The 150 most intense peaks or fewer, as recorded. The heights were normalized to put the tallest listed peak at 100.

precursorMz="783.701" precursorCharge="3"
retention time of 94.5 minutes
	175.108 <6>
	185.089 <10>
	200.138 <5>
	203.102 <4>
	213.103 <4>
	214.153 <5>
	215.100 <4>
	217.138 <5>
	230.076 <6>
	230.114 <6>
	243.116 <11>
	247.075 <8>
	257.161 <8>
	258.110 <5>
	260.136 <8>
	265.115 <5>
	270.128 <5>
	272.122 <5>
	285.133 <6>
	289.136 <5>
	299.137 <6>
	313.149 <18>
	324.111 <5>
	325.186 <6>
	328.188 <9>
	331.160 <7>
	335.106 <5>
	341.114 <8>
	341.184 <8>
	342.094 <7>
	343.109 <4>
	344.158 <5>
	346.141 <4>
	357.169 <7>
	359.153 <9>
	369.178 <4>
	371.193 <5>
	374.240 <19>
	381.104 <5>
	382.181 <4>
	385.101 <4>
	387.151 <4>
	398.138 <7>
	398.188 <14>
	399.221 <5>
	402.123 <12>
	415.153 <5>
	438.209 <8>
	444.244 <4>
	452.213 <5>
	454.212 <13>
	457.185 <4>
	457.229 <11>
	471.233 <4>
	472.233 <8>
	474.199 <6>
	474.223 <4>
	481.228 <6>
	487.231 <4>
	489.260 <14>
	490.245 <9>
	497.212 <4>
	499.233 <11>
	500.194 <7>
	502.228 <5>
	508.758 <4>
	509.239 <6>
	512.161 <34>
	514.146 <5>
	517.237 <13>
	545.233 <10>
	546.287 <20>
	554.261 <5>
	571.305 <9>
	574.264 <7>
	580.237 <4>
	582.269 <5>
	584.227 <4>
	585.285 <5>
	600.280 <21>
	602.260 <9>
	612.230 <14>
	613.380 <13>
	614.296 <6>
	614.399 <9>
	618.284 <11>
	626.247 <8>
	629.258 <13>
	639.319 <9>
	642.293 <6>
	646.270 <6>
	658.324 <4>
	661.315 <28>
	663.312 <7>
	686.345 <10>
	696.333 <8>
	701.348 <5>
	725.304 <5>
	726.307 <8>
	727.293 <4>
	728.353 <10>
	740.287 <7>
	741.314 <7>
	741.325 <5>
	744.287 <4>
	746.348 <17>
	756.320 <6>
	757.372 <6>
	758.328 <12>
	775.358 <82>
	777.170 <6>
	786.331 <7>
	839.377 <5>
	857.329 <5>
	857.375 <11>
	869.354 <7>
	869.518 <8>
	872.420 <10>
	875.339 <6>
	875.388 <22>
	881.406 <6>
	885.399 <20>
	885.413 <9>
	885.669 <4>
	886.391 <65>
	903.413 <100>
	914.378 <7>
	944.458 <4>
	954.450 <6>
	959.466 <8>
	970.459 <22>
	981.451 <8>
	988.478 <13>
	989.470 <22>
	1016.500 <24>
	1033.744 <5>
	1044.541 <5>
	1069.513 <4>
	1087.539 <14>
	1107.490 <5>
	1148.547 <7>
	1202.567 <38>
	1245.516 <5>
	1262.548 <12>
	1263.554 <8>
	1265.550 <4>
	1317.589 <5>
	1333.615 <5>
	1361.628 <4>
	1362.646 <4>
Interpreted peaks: [(374.240, "y3"), (489.260, "y4"), (546.287, "y5"), (661.315, "y6"), (775.358, "y7"), (903.413, "y8"), (452.213, "y8(2+)"), (1016.500, "y9"), (508.758, "y9(2+)"), (574.264, "y10(2+)"), (1262.548, "y11"), (1361.628, "y12"), (230.114, "b3"), (331.160, "b4"), (517.237, "b5"), (618.284, "b6"), (746.348, "b7"), (875.388, "b8"), (988.478, "b9"), (1087.539, "b10"), (1202.567, "b11"), (1333.615, "b12"), (257.161, "y2-18"), (472.233, "y4-17"), (758.328, "y7-17"), (885.399, "y8-18"), (886.391, "y8-17"), (1245.516, "y11-17"), (313.149, "b4-18"), (499.233, "b5-18"), (600.280, "b6-18"), (857.375, "b8-18"), (970.459, "b9-18"), (1069.513, "b10-18"), (175.108, "internal TT-28"), (203.102, "internal TT"), (215.100, "internal VD"), (230.076, "internal ND"), (247.075, "internal DM"), (258.110, "internal QE"), (272.122, "internal GDV"), (328.188, "internal IVD"), (346.141, "internal VDM"), (359.153, "internal TQE"), (371.193, "internal QEI"), (387.151, "internal DGDV"), (402.123, "internal NDGD"), (415.153, "internal QNDG"), (457.229, "internal EIVD"), (487.231, "internal MIQN"), (545.233, "internal WTQE"), (1263.554, "y11 13C")]
Candidate: AGTTWTQEIVDMIQNDGDVQK (confident)
Mods: none | Molecular formula: C99H157N27O37S | Theoretical neutral mass: 2348.0954 Da

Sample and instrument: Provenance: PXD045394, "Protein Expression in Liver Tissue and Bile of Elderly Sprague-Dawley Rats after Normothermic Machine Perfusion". The sample analysed here came from Rattus norvegicus. Sample details: strain: Sprague-Dawley; material: liver tissue. The peptides result from digestion with trypsin. Mass spectrometer used: impact II.